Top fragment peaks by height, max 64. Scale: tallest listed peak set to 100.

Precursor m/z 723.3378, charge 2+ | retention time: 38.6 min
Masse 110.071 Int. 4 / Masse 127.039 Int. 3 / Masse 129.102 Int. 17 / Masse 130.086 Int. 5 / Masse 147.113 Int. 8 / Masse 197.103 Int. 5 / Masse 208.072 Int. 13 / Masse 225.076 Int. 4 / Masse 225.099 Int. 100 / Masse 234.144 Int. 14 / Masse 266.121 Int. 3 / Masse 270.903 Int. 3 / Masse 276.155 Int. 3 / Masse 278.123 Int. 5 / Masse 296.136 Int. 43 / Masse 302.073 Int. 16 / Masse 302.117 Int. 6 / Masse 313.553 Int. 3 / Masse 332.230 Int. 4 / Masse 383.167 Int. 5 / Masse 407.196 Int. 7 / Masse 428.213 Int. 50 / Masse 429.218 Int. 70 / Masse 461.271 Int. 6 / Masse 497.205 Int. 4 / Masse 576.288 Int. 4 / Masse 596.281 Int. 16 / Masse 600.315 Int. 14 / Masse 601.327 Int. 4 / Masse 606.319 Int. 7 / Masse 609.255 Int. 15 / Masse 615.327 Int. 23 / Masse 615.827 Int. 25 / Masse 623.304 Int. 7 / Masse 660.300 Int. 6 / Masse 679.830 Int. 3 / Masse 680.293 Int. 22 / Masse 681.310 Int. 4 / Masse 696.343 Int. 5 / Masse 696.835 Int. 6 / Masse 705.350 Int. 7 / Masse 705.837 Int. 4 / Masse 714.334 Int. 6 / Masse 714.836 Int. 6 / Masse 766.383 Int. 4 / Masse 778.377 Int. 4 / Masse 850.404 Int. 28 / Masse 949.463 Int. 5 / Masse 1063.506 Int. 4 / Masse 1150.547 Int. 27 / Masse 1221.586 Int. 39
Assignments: 147.113 y1, 276.155 y2, 407.196 y3, 609.255 y5, 680.293 y6, 850.404 y8, 949.463 y9, 1063.506 y10, 1150.547 y11, 1221.586 y12, 679.830 y13(2+), 225.099 b2, 296.136 b3, 383.167 b4, 497.205 b5, 596.281 b6, 766.383 b8, 129.102 y1-18, 130.086 y1-17, 278.123 b3-18, 197.103 a2, 714.334 p-18(2+), 714.836 p-17(2+), 110.071 imm(H)
Ranked matches:
1. SHASNVGIASN[Deamidated]MEK [fairly high]
Chemical formula: C58H96N18O23S
Error: -0.4 ppm
Explained intensity: 55%
Neutral mass: 1444.661 Da
Residues the ladder does not order: G7-I8, S10-N11

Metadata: Cultures TCA-precipitated, acetone washed, urea lysis with glass-bead disruption, DTT reduction, chloroacetamide alkylation, trypsin digestion, C18 desalting; nanoLC C18 120 min gradient on Q Exactive HF, data-dependent HCD, label-free. Sample details: organism: Liquorilactobacillus hordei; strain: TMW 1.1822; material: whole culture cells; treatment: none (single culture); time: 10 hour; medium: water kefir medium. The sample was digested using trypsin. Instrument = Q Exactive HF; fragmentation = HCD.